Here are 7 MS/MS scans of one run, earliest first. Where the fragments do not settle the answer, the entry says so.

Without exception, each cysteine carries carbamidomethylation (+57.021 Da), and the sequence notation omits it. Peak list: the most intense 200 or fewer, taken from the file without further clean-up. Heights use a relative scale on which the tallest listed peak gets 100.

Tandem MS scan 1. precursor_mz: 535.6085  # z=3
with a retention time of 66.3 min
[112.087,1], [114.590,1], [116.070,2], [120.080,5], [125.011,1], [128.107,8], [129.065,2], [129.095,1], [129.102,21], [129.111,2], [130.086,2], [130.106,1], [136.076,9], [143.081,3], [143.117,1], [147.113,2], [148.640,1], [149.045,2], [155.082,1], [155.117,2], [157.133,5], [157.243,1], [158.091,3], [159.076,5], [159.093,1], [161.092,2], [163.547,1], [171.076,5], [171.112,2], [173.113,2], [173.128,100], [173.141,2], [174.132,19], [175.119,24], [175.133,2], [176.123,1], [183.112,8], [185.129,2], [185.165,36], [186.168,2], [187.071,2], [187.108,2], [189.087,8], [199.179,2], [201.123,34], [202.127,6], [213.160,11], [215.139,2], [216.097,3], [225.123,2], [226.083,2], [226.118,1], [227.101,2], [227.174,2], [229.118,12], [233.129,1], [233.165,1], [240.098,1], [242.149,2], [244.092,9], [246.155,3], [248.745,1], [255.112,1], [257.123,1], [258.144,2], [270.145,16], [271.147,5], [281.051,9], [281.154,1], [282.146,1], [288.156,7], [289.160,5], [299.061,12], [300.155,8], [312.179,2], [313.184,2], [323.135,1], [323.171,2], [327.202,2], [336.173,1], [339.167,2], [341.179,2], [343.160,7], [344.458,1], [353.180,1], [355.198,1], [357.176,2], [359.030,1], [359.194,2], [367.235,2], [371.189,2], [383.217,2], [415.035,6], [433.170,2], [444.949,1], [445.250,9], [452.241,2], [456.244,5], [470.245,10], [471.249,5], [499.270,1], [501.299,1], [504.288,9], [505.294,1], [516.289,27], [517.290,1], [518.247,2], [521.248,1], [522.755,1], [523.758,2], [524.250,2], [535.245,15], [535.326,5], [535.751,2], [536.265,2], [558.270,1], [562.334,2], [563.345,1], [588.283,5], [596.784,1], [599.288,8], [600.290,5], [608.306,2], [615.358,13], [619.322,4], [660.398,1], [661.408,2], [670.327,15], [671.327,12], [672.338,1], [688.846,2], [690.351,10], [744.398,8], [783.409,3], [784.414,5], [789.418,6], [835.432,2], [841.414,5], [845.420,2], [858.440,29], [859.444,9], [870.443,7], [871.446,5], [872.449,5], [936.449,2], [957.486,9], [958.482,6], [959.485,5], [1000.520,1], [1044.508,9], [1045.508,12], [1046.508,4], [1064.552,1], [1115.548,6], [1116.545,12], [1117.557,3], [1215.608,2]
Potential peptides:
* TVSTVASSSLAESAHR selected as M+2 | near certain
Calculated monoisotopic mass: 1601.8009 Da
Cleavages seen: 13 of 15
Assignments: 112.087 imm(R-NH3) | 158.091 y1-NH3 | 173.128 a2 | 174.132 a2 isotope | 175.119 y1 | 176.123 y1 isotope | 183.112 b2-H2O | 201.123 b2 | 202.127 b2 isotope | 258.144 int VAS | 270.145 b3-H2O | 271.147 b3-H2O isotope | 288.156 b3 | 312.179 y2 | 359.194 int STVA | 371.189 b4-H2O | 383.217 y3 | 452.241 y4-H2O | 470.245 y4 | 471.249 y4 isotope | 522.755 y10^2+ | 558.270 y11^2+ | 599.288 y5 | 600.290 y5 isotope | 670.327 y6 | 671.327 y6 isotope | 783.409 y7 | 784.414 y7 isotope | 870.443 y8 | 871.446 y8 isotope | 872.449 y8 2nd isotope | 957.486 y9 | 958.482 y9 isotope | 959.485 y9 2nd isotope | 1044.508 y10 | 1045.508 y10 isotope | 1046.508 y10 2nd isotope | 1115.548 y11 | 1116.545 y11 isotope | 1117.557 y11 2nd isotope

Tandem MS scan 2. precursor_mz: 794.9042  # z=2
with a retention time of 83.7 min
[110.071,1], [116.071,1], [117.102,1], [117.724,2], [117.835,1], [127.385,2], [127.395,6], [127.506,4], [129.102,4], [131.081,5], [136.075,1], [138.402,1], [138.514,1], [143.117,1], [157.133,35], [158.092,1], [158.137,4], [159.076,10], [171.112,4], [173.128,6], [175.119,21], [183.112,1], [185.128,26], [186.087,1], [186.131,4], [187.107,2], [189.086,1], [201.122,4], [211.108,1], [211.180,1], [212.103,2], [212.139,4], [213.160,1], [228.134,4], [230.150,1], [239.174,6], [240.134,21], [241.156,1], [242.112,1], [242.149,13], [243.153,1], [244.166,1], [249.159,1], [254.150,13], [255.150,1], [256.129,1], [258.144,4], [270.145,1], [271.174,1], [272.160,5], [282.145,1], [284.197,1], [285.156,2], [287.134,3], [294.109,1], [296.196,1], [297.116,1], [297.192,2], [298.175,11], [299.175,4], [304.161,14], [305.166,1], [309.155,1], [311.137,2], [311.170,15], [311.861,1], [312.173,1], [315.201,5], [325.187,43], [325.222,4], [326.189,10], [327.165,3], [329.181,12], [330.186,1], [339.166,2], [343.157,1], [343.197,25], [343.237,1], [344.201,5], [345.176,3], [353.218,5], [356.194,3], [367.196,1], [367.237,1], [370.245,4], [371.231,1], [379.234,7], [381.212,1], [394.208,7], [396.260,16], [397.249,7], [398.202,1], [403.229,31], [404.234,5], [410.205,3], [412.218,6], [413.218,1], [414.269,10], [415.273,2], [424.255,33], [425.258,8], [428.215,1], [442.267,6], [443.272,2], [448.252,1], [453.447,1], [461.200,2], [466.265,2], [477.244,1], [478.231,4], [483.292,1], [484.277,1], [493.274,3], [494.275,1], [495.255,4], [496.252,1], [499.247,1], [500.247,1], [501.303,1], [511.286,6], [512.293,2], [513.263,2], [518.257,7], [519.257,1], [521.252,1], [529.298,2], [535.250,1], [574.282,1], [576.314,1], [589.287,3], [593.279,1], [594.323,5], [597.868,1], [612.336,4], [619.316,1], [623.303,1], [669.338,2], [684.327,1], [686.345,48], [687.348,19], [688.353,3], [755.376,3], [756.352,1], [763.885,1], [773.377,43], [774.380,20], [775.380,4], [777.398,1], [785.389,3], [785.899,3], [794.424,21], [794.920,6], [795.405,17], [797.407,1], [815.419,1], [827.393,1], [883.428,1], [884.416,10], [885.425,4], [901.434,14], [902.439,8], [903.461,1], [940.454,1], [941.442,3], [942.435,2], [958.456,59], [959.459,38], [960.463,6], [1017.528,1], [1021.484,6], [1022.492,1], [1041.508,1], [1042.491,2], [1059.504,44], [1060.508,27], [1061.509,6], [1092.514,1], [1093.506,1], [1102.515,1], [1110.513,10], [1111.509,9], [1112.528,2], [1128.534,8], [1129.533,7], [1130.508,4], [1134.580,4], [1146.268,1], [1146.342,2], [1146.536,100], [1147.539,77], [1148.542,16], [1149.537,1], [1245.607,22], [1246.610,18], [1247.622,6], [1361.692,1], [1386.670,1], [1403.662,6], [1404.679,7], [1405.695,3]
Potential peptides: unassigned

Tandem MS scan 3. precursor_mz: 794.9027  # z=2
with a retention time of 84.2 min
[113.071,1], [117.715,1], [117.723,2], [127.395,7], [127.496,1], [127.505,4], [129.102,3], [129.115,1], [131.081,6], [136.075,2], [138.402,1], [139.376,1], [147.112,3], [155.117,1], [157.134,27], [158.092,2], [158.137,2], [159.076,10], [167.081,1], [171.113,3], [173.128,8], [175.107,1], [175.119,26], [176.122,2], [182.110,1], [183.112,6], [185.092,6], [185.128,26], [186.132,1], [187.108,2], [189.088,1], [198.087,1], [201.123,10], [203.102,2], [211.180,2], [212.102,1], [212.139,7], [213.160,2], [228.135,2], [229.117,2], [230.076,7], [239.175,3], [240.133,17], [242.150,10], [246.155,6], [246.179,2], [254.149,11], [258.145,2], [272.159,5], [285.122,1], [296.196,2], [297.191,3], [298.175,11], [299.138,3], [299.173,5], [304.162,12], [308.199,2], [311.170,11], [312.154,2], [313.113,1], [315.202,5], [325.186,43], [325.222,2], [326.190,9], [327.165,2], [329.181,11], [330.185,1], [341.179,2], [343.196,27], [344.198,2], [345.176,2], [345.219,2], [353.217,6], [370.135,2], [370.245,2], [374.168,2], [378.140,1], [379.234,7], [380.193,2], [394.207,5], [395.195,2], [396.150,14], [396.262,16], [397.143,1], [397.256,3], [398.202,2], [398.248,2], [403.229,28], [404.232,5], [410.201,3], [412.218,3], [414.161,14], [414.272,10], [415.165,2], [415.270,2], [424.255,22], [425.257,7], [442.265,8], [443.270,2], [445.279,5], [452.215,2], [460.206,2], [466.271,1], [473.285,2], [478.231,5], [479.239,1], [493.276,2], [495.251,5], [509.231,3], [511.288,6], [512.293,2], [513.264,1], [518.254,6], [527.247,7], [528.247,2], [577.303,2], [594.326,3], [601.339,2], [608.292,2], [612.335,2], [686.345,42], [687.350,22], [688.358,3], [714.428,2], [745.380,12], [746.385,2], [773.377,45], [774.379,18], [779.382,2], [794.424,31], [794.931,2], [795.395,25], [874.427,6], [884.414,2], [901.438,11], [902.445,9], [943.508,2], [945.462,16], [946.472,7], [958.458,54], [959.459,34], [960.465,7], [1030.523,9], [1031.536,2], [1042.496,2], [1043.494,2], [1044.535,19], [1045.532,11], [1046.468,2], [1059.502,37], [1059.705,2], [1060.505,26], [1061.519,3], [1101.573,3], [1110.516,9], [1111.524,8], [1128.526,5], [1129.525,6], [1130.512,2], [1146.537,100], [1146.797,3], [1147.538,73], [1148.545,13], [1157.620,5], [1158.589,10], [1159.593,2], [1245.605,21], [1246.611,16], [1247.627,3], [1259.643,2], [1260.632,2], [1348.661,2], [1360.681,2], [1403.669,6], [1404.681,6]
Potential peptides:
* EVTTGASNDLQQVAR | likely
Assignments: 129.115 imm(R) | 158.092 y1-NH3 | 175.119 y1 | 176.122 y1 isotope | 201.123 a2 | 229.117 b2 | 246.155 y2 | 312.154 b3-H2O | 345.219 y3 | 473.285 y4 | 601.339 y5 | 714.428 y6 | 943.508 y8 | 1030.523 y9 | 1101.573 y10 | 1158.589 y11 | 1159.593 y11 isotope | 1259.643 y12 | 1360.681 y13

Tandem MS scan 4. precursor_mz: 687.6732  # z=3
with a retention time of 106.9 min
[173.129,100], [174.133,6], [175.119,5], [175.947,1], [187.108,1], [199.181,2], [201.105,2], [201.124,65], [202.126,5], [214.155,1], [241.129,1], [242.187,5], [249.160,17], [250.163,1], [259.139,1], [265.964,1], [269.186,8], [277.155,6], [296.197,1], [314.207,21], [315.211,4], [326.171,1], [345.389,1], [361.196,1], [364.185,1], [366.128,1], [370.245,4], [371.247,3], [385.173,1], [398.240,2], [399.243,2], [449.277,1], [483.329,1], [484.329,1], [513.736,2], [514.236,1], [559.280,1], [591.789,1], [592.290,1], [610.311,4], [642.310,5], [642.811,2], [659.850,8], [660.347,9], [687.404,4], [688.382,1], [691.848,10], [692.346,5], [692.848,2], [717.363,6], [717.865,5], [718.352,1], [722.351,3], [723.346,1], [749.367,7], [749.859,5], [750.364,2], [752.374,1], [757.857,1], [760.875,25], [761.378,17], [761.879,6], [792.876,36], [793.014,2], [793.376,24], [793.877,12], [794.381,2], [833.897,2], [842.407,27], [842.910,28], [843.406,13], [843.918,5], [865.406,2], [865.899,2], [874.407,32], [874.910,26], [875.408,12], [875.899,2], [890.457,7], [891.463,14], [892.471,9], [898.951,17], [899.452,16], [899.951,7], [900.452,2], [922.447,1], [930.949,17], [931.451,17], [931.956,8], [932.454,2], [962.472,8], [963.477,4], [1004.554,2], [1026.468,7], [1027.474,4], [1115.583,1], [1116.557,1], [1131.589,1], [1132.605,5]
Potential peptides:
* SLLYSDVTRPSGNMYTTR | likely
Assignments: 173.129 a2 | 174.133 a2 isotope | 175.119 y1 | 201.124 b2 | 202.126 b2 isotope | 249.160 int LY-CO | 250.163 int LY-CO isotope | 259.139 y2-NH3 | 277.155 int LY | 296.197 b3-H2O | 314.207 b3 | 315.211 b3 isotope | 364.185 int LYS | 366.128 int YSD | 513.736 y9^2+ | 514.236 y9^2+ isotope | 591.789 y10^2+ | 592.290 y10^2+ isotope | 642.310 y11^2+ | 642.811 y11^2+ isotope | 691.848 y12^2+ | 692.346 y12^2+ isotope | 692.848 y12^2+ 2nd isotope | 749.367 y13^2+ | 752.374 b14-H2O^2+ | 792.876 y14^2+ | 793.376 y14^2+ isotope | 793.877 y14^2+ 2nd isotope | 794.381 y14^2+ 3rd isotope | 833.897 b15-H2O^2+ | 865.406 y15-H2O^2+ | 874.407 y15^2+ | 874.910 y15^2+ isotope | 875.408 y15^2+ 2nd isotope | 930.949 y16^2+ | 931.451 y16^2+ isotope | 931.956 y16^2+ 2nd isotope | 932.454 y16^2+ 3rd isotope | 1026.468 y9 | 1027.474 y9 isotope | 1115.583 b10-NH3 | 1132.605 b10

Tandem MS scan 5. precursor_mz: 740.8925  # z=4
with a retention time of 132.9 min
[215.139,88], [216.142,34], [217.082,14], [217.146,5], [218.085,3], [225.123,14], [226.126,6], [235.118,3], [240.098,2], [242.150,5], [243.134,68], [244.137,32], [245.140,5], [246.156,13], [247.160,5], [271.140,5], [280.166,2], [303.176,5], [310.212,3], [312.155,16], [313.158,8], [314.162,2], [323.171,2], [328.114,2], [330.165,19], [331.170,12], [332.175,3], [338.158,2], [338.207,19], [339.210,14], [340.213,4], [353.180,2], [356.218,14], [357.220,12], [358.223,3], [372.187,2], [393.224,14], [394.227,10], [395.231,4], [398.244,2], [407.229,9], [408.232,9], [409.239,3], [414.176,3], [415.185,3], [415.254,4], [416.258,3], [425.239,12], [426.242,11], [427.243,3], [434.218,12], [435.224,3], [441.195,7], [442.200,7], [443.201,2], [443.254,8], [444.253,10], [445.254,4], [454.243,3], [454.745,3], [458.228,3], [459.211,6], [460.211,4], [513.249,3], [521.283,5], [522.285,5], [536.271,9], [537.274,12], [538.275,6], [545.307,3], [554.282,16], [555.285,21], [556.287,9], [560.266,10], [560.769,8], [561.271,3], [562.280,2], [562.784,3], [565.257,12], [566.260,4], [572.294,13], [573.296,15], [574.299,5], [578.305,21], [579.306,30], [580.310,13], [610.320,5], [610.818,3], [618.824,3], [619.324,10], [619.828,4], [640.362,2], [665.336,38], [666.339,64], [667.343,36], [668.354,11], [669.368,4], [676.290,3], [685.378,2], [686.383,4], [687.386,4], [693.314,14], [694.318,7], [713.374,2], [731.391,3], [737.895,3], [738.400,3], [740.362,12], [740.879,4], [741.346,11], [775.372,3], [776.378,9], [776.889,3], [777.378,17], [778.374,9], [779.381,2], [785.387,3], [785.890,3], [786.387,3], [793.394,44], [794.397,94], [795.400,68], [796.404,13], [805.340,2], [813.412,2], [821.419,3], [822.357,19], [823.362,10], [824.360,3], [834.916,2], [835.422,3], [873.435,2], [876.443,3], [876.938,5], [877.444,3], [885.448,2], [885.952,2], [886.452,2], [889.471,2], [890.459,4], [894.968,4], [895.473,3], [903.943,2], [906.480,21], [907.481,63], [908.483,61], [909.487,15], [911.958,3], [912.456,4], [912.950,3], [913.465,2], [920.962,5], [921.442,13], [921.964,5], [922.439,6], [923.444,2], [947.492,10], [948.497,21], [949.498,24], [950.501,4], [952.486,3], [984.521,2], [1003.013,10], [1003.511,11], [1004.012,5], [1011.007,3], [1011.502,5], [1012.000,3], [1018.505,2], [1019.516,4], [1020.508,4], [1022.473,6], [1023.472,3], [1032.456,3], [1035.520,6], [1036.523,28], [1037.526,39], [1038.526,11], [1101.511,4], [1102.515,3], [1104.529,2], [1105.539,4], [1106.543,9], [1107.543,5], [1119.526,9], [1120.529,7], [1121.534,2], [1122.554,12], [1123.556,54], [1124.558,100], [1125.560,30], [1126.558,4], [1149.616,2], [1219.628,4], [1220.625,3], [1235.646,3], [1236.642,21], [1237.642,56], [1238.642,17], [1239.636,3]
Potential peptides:
* GPRVVTPETKAAM[Oxidation]QEILSEIQSGQFAR selected as M+1 | very likely
Calculated monoisotopic mass: 2958.5233 Da
Cleavages seen: 12 of 26
Assignments: 246.156 y2 | 247.160 y2 isotope | 312.155 int LSE-H2O | 313.158 int LSE-H2O isotope | 314.162 int LSE-H2O 2nd isotope | 330.165 int LSE | 338.207 int EIL-H2O | 356.218 int EIL | 393.224 y3 | 443.254 int EILS | 458.228 int SEIQ | 521.283 y4 | 522.285 y4 isotope | 578.305 y5 | 579.306 y5 isotope | 580.310 y5 2nd isotope | 665.336 y6 | 666.339 y6 isotope | 667.343 y6 2nd isotope | 793.394 y7 | 794.397 y7 isotope | 795.400 y7 2nd isotope | 796.404 y7 3rd isotope | 876.938 y15^2+ | 877.444 y15^2+ isotope | 903.943 y16-NH3^2+ | 906.480 y8 | 907.481 y8 isotope | 908.483 y8 2nd isotope | 909.487 y8 3rd isotope | 912.456 y16^2+ | 912.950 y16^2+ isotope | 1003.013 y18-H2O^2+ | 1003.511 y18-H2O^2+ isotope | 1004.012 y18-H2O^2+ 2nd isotope | 1018.505 y9-NH3 | 1019.516 y9-NH3 isotope | 1035.520 y9 | 1036.523 y9 isotope | 1122.554 y10 | 1123.556 y10 isotope | 1235.646 y11 | 1236.642 y11 isotope

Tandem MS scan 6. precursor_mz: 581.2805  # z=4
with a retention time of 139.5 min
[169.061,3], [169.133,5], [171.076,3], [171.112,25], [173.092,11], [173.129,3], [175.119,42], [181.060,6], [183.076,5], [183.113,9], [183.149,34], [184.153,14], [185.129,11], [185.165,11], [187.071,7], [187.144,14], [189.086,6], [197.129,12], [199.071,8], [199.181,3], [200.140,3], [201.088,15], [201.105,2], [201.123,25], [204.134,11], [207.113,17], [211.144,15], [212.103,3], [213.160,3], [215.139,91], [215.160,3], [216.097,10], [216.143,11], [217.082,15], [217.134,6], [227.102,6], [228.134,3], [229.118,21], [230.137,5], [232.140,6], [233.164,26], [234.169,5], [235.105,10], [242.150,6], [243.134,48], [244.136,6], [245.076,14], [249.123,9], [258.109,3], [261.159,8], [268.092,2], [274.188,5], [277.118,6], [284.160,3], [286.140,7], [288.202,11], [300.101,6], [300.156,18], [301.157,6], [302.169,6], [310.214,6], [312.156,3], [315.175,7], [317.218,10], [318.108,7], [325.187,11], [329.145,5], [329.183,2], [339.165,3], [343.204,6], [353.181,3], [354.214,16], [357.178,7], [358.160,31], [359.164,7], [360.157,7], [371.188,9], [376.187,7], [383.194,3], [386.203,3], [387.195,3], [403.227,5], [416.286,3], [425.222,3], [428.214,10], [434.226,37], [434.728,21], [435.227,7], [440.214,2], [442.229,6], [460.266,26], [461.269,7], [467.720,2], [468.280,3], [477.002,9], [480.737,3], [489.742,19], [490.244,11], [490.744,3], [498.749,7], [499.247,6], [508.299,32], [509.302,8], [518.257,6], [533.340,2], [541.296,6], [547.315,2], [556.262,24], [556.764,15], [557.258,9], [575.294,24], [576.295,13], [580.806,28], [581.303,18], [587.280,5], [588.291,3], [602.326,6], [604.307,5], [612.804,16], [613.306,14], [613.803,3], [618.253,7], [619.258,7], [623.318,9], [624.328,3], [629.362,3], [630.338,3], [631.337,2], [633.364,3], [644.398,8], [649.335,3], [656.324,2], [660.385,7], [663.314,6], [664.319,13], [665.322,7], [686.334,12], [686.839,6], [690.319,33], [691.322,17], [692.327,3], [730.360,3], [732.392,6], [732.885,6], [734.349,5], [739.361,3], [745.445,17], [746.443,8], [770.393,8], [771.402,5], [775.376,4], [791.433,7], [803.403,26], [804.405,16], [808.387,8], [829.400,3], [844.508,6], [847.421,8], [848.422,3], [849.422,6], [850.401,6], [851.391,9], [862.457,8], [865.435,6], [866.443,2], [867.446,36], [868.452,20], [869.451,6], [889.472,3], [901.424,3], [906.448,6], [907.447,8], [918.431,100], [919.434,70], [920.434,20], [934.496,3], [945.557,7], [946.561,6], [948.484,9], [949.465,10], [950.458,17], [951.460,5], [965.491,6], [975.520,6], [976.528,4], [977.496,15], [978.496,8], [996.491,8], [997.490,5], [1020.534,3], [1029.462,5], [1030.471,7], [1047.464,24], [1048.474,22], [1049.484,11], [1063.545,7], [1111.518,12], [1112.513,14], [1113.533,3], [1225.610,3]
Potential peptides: none found

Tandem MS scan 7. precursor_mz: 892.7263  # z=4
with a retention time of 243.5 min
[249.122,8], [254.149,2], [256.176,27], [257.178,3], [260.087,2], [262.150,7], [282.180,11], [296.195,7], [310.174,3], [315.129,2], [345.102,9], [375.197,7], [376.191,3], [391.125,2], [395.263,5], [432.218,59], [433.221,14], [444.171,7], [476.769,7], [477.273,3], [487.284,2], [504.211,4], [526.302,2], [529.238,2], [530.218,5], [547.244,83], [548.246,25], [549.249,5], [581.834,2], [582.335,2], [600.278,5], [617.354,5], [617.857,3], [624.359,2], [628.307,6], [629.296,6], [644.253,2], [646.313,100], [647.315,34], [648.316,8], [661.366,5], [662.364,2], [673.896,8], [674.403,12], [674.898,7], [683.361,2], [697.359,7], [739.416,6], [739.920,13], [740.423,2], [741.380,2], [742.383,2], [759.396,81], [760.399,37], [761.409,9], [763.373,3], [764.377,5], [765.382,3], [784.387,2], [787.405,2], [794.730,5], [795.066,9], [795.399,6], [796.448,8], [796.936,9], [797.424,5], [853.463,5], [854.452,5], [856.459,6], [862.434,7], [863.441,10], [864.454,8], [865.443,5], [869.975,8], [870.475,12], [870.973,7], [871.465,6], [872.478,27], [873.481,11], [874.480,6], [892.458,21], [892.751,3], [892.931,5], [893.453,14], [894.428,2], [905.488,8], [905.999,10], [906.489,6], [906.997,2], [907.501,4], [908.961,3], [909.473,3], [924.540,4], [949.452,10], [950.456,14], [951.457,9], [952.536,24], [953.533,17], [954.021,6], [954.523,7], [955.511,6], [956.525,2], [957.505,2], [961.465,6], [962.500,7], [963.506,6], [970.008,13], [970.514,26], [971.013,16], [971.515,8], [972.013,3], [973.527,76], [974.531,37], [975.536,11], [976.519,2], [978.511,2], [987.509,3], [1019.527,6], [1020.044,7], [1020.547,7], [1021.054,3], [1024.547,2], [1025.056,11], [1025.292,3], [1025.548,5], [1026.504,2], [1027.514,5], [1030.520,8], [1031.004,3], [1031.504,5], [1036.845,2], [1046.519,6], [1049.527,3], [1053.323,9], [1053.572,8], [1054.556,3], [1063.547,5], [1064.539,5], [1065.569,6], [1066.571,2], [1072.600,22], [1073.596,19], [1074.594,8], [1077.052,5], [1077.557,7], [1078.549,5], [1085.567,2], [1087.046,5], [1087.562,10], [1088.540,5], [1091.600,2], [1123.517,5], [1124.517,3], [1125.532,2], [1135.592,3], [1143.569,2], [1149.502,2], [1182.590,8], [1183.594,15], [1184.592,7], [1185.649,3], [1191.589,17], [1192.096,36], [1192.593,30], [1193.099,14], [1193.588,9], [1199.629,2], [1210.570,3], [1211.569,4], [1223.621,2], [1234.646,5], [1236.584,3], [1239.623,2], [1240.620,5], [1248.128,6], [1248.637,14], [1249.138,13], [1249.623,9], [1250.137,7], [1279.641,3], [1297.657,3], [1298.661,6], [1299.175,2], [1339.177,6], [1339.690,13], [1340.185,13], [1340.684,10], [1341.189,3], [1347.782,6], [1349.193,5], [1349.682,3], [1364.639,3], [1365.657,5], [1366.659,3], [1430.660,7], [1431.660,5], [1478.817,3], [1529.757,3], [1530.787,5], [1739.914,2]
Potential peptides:
* VRPGKEWVPIALMGGFAEVDNDLVTILVN[Deamidated]GAER selected as M+1 | very likely
Calculated monoisotopic mass: 3565.8603 Da
Cleavages seen: 22 of 32
Assignments: 256.176 b2 | 257.178 b2 isotope | 282.180 int PIA | 345.102 int DND | 375.197 y3 | 395.263 int PIAL | 432.218 y4 | 433.221 y4 isotope | 444.171 int VDND | 476.769 b8^2+ | 477.273 b8^2+ isotope | 526.302 int PIALM | 529.238 y5-H2O | 530.218 y5-NH3 | 547.244 y5 | 548.246 y5 isotope | 549.249 y5 2nd isotope | 581.834 b10^2+ | 582.335 b10^2+ isotope | 617.354 b11^2+ | 617.857 b11^2+ isotope | 628.307 y6-H2O | 646.313 y6 | 647.315 y6 isotope | 648.316 y6 2nd isotope | 673.896 b12^2+ | 674.403 b12^2+ isotope | 697.359 int PGKEWV | 739.416 b13^2+ | 739.920 b13^2+ isotope | 740.423 b13^2+ 2nd isotope | 741.380 y7-H2O | 742.383 y7-H2O isotope | 759.396 y7 | 760.399 y7 isotope | 761.409 y7 2nd isotope | 794.730 b22^3+ | 795.066 b22^3+ isotope | 795.399 b22^3+ 2nd isotope | 796.448 b15^2+ | 853.463 b7 | 865.443 b24^3+ | 869.975 b16^2+ | 870.475 b16^2+ isotope | 870.973 b16^2+ 2nd isotope | 872.478 y8 | 873.481 y8 isotope | 874.480 y8 2nd isotope | 905.488 b17^2+ | 924.540 a8 | 952.536 b8 | 953.533 b8 isotope | 955.511 y9-H2O | 970.008 b18^2+ | 970.514 b18^2+ isotope | 971.013 b18^2+ 2nd isotope | 971.515 b18^2+ 3rd isotope | 973.527 y9 | 974.531 y9 isotope | 975.536 y9 2nd isotope | 1072.600 y10 | 1073.596 y10 isotope | 1074.594 y10 2nd isotope | 1077.052 b20^2+ | 1077.557 b20^2+ isotope | 1182.590 b22-H2O^2+ | 1191.589 b22^2+ | 1192.096 b22^2+ isotope | 1192.593 b22^2+ 2nd isotope | 1193.099 b22^2+ 3rd isotope | 1239.623 b23-NH3^2+ | 1248.128 b23^2+ | 1248.637 b23^2+ isotope | 1249.138 b23^2+ 2nd isotope | 1297.657 b24^2+ | 1339.177 b25-H2O^2+ | 1339.690 b25-NH3^2+ | 1340.185 b25-NH3^2+ isotope | 1340.684 b25-NH3^2+ 2nd isotope | 1341.189 b25-NH3^2+ 3rd isotope | 1349.193 y26-NH3^2+ | 1529.757 y14

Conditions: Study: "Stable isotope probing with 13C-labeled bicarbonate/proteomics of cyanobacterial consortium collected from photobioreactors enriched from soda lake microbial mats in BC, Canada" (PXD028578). Recorded for this sample: organism: cyanobacterial consortium (Candidatus Phormidium alkaliphilum with heterotrophic bacteria); material: cell pellet; treatment: 13C-bicarbonate (2% 13C); setting: stirred photobioreactor, 16:8 h light:dark. Enzymatic digestion was performed using trypsin. Spectra were acquired by HCD fragmentation; the instrument was Q Exactive.